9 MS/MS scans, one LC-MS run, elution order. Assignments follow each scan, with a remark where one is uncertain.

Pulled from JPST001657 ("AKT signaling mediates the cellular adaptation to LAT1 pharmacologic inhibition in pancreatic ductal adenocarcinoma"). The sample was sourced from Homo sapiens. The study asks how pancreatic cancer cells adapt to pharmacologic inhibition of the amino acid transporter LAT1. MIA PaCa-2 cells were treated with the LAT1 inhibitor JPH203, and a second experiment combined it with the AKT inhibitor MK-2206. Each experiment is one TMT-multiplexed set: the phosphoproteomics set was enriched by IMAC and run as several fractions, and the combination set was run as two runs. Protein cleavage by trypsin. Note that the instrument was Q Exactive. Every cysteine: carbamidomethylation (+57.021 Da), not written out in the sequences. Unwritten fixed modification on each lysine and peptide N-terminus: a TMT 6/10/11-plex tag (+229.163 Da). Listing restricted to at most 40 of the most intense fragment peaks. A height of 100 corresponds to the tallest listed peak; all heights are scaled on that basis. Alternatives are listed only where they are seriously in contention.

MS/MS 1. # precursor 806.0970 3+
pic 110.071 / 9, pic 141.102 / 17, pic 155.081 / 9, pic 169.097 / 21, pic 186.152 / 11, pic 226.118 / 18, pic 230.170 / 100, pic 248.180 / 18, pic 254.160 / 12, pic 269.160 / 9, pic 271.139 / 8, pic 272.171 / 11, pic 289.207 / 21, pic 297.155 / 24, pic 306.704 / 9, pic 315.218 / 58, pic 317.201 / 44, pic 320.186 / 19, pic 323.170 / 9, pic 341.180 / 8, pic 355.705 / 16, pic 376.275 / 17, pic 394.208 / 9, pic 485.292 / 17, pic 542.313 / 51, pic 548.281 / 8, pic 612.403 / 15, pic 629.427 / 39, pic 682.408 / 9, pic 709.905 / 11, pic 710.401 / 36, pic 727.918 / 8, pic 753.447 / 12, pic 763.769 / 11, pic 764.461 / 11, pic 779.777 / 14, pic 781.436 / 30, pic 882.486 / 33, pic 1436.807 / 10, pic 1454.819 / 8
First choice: SPAGPAATPAQAQAAST(ph)PRK
Chance of being right: 0.85
Next best: none close
Precursor error: +0.6 ppm
Source protein: Treacle protein (TCOF1, Q13428)
Neutral mass: 2415.269 Da
Assigned peaks: y1 +K 376.275; y3 +PR 629.427; y3^2+ 315.218; b1 +S 317.201; b3 +PA 485.292; b4 +G 542.313; b6 +PA 710.401; b7 +A 781.436; b8 +T 882.486; y3-17 612.403; y3-17^2+ 306.704; y12-98 1436.807; a1 289.207; a6 682.408; a7 753.447; internal-PA-28 141.102; internal-GP 155.081; internal-PA 169.097; internal-PAG 226.118; internal-PR 254.160; internal-AQA 271.139; internal-PAQ 297.155; internal-PAGP 323.170; internal-PAAT 341.180; internal-PAGPA 394.208; intact tag 230.170

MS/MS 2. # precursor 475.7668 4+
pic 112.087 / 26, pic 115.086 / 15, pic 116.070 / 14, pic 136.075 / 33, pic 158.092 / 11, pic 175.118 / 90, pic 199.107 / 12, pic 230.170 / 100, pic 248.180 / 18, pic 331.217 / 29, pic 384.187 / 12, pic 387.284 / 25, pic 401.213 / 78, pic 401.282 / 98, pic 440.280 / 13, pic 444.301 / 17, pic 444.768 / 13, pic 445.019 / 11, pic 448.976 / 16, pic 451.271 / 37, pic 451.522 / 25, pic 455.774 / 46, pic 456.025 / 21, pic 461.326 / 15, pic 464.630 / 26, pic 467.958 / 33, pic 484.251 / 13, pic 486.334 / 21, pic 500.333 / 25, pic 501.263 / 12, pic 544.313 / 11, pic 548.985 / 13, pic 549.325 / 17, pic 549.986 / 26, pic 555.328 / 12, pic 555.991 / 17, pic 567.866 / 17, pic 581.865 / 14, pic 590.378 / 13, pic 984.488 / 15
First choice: TLKPTYRT(ph)PER
Chance of being right: 0.98
Next best: none close
Precursor error: -0.2 ppm
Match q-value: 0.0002
Neutral mass: 1899.038 Da
Assigned peaks: y1 +R 175.118; y3 +PE 401.213; b1 +T 331.217; b2 +L 444.301; b3^2+ +K 401.282; b5^2+ +PT 500.333; b6^2+ +Y 581.865; b7^3+ +R 440.280; y1-17 158.092; y3-17 384.187; y4-98 484.251; y8-98^2+ 501.263; precursor-98^4+ 451.271; internal-PT 199.107; imm. R-17 112.087; imm. Y 136.075; intact tag 230.170; precursor-98^4+ isotope 451.522

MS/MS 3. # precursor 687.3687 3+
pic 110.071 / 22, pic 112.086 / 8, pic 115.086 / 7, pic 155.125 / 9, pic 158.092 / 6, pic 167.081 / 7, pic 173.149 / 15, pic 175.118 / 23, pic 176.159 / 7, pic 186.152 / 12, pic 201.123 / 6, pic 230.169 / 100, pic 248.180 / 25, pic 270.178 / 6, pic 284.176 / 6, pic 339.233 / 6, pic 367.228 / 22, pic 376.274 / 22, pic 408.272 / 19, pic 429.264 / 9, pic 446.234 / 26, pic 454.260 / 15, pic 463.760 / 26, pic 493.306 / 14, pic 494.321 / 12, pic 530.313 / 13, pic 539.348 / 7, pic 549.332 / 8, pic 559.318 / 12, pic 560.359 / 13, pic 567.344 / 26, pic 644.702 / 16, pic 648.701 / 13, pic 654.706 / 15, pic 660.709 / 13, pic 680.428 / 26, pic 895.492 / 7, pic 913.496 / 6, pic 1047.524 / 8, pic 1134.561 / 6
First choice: HSLLLSSS(ph)PNRIPSSR
Chance of being right: 0.55
Next best: HSLLLS(ph)SSPNRIPSSR, 0.30; HSLLLSS(ph)SPNRIPSSR, 0.15
Neutral mass: 2059.084 Da
Assigned peaks (first sequence): y1 +R 175.118; y4 +PSS 446.234; y5 +I 559.318; y8^2+ +PNR 463.760; b1 +H 367.228; b2 +S 454.260; b3 +L 567.344; b3^2+ 284.176; b4 +L 680.428; y1-17 158.092; b3-18 549.332; a1 339.233; a3 539.348; precursor-98^3+ 654.706; internal-SL 201.123; imm. H 110.071; imm. R-17 112.086; intact tag 230.169

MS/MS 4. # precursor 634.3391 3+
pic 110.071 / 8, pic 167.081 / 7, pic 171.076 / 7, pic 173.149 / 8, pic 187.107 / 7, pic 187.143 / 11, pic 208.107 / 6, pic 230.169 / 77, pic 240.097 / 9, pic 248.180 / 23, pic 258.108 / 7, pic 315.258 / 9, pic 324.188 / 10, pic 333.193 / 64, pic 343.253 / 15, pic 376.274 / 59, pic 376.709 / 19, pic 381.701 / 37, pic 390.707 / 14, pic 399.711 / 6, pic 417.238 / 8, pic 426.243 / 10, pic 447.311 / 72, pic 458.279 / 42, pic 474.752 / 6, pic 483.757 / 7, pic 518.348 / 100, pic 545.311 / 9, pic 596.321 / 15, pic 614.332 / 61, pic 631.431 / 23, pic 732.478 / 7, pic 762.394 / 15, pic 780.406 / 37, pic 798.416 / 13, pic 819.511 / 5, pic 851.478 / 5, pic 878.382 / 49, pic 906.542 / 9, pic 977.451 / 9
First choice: LDSS(ph)PSVSSTLAAK
Chance of being right: 0.98
Next best: none close
Precursor error: -0.3 ppm
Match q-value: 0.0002
Source protein: Treacle protein (TCOF1, Q13428)
Neutral mass: 1899.995 Da
Assigned peaks: y1 +K 376.274; y2 +A 447.311; y3 +A 518.348; y4 +L 631.431; y5 +T 732.478; y6 +S 819.511; y7 +S 906.542; b1 +L 343.253; b2 +D 458.279; b3 +S 545.311; b4-98 614.332; b6-98 798.416; b6-18 878.382; b7-18 977.451; a1 315.258; internal-SV 187.107; intact tag 230.169

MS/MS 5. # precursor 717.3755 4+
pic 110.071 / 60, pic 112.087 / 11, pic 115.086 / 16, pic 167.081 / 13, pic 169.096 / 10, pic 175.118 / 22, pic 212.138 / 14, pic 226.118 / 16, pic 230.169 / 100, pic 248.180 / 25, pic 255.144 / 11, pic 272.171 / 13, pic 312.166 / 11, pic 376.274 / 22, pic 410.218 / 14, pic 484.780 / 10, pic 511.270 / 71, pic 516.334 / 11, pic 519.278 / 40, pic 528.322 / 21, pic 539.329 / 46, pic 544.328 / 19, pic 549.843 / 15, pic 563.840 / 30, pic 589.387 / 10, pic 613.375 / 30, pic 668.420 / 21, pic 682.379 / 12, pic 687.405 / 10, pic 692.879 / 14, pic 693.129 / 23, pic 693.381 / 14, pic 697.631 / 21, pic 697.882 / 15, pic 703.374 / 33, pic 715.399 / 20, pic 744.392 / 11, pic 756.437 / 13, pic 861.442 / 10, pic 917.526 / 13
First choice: MGTPVPRPPQDMGQIGVRT(ph)PLGPR
Chance of being right: 0.90
Next best: none close
Precursor error: +0.7 ppm
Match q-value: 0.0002
Source protein: Splicing factor 3B subunit 2 (SF3B2, Q13435)
Neutral mass: 2865.473 Da
Assigned peaks: y1 +R 175.118; y2 +P 272.171; y5 +PLG 539.329; b3 +MGT 519.278; b5 +PV 715.399; b7^2+ +PR 484.780; b11^2+ 703.374; b14^2+ +MGQ 861.442; y2-17 255.144; y3-17 312.166; y13-98^2+ 682.379; a5 687.405; precursor-98^4+ 692.879; imm. R-17 112.087; intact tag 230.169; precursor-98^4+ isotope 693.129; precursor-98^4+ 2nd isotope 693.381

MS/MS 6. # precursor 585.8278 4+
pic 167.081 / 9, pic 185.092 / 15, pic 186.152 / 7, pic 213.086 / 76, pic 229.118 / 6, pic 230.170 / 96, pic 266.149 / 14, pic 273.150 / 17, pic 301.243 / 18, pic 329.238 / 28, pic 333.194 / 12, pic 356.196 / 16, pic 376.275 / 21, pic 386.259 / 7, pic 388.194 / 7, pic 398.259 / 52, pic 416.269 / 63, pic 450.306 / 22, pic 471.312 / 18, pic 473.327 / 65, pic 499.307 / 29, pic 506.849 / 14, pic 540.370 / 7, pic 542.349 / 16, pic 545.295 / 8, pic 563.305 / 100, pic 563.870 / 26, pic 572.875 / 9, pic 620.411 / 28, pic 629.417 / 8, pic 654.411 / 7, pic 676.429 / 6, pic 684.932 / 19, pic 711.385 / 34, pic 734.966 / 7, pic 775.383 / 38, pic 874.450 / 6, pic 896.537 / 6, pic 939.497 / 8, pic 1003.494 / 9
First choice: VSM(ox)PDVELNLKS(ph)PK
Chance of being right: 0.99
Next best: none close
Precursor error: +1.7 ppm
Source protein: Neuroblast differentiation-associated protein AHNAK (AHNAK, Q09666)
Neutral mass: 2339.282 Da
Assigned peaks: y1 +K 376.275; y2 +P 473.327; b1 +V 329.238; b2 +S 416.269; b3 +M(ox) 563.305; b5 +PD 775.383; b6 +V 874.450; b7 +E 1003.494; y3-98 542.349; y4-98^2+ 450.306; y5-98^2+ 506.849; y6-98^2+ 563.870; y7-98^2+ 620.411; y8-98^2+ 684.932; b2-18 398.259; b3-64 499.307; b3-18 545.295; b5-64 711.385; b7-64 939.497; a1 301.243; internal-PD-28 185.092; internal-PD 213.086; internal-VE 229.118; intact tag 230.170

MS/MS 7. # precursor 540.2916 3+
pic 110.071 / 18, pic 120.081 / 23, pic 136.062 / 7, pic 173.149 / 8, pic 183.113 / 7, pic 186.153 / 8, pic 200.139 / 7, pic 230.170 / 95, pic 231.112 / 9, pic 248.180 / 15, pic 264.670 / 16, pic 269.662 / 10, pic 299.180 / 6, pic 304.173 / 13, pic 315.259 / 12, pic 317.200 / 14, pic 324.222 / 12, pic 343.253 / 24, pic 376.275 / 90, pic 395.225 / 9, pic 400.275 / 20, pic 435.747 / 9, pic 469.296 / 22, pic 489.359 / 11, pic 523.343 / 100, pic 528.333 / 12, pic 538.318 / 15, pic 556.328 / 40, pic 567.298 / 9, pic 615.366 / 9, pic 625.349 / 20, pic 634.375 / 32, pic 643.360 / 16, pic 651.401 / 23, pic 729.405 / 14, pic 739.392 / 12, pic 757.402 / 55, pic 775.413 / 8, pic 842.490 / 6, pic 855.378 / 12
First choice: LGS(ph)SSNLQFK
Chance of being right: 0.75
Next best: LGSS(ph)SNLQFK, 0.15
Source protein: Disks large homolog 5 (DLG5, Q8TDM6)
Neutral mass: 1617.853 Da
Assigned peaks (first sequence): y1 +K 376.275; y2 +F 523.343; y3 +Q 651.401; b1 +L 343.253; b2 +G 400.275; b6 855.378; y3-17 634.375; b3-98 469.296; b4-98 556.328; b5-98 643.360; b6-98 757.402; a1 315.259; imm. F 120.081; intact tag 230.170

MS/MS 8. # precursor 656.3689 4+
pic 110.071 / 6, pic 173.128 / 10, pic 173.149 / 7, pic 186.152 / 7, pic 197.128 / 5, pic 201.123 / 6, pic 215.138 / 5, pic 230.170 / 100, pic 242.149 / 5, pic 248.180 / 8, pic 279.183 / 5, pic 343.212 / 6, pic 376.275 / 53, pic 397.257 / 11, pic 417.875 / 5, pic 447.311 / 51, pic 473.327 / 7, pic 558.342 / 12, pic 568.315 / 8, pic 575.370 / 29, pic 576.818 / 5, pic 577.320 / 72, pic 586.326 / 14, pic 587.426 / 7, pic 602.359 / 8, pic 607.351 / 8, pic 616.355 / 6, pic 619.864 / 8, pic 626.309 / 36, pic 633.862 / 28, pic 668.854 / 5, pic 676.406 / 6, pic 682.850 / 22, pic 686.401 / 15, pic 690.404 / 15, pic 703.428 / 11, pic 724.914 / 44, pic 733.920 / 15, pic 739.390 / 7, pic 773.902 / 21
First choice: KHS(ph)STGDLLSLELQQAK
Chance of being right: 0.85
Next best: KHSS(ph)TGDLLSLELQQAK, 0.10; KHSST(ph)GDLLSLELQQAK, 0.05
Precursor error: +2.5 ppm
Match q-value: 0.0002
Source protein: Roquin-2 (RC3H2, Q9HBD1)
Neutral mass: 2621.446 Da
Assigned peaks (first sequence): y1 +K 376.275; y2 +A 447.311; y3 +Q 575.370; y4 +Q 703.428; b1 +K 587.426; b7^2+ 626.309; b7^3+ 417.875; b8^2+ +L 682.850; b9^2+ +L 739.390; y3-17 558.342; y4-17 686.401; b3-98^2+ 397.257; b7-98^2+ 577.320; b8-98^2+ 633.862; b9-98^2+ 690.404; b10-98^2+ 733.920; b10-18^2+ 773.902; internal-LS-28 173.128; internal-LS 201.123; internal-LQ 242.149; imm. H 110.071; intact tag 230.170

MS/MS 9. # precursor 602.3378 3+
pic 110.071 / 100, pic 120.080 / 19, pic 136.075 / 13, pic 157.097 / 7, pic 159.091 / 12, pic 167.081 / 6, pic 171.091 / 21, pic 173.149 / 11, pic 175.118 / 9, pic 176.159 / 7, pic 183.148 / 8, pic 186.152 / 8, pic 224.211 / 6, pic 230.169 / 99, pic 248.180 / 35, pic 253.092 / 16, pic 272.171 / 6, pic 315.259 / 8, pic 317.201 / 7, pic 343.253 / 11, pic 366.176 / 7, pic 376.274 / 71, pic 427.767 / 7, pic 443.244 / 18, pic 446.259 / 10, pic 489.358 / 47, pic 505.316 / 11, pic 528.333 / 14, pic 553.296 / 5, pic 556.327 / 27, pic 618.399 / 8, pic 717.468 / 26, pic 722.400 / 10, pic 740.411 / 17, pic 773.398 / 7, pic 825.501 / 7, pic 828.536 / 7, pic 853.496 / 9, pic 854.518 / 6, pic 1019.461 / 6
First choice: SGS(ph)LPSLHDIIK
Chance of being right: 0.90
Next best: SGSLPS(ph)LHDIIK, 0.05
Precursor error: +0.8 ppm
Source protein: SUN domain-containing ossification factor (SUCO, Q9UBS9)
Neutral mass: 1803.992 Da
Assigned peaks (first sequence): y1 +K 376.274; y2 +I 489.358; y4 +DI 717.468; y5 +H 854.518; y5^2+ 427.767; b1 +S 317.201; b3-98 443.244; b4-98 556.327; b6-98 740.411; b7-98 853.496; b9-98^2+ 553.296; internal-HD 253.092; internal-LHD 366.176; imm. H 110.071; intact tag 230.169